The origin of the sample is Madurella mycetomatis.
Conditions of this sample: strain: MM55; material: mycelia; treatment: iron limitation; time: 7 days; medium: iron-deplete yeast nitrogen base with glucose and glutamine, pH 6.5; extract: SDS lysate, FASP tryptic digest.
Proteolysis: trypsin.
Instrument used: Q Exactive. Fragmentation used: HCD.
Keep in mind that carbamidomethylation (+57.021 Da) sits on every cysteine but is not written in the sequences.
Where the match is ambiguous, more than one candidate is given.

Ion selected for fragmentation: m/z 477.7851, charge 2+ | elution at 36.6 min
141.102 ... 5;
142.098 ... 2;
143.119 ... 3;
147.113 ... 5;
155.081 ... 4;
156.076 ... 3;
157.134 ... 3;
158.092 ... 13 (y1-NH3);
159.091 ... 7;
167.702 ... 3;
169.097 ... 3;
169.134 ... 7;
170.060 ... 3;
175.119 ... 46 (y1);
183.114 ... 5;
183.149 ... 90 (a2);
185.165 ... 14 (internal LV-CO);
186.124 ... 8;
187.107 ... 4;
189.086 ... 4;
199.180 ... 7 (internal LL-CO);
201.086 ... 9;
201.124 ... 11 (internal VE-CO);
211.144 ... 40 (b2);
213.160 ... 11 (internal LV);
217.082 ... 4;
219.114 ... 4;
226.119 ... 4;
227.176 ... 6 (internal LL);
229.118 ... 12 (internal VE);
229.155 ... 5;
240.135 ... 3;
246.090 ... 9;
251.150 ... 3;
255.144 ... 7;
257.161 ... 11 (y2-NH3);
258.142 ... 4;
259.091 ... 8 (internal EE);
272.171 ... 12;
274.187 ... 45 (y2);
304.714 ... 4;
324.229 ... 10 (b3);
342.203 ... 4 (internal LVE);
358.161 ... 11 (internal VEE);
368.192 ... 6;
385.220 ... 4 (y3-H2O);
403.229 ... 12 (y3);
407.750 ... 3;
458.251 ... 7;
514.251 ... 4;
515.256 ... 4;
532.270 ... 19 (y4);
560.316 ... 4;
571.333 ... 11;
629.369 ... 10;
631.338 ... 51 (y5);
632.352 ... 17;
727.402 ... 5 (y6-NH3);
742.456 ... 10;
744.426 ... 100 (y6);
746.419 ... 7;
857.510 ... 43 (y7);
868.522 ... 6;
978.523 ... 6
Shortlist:
#1 PLLVEEVR (prob. 99%)
Calculated mass: 953.5546 Da; Explained intensity: 71%; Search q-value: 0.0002; Protein's organism: Madurella mycetomatis; Stretches of unproven order: none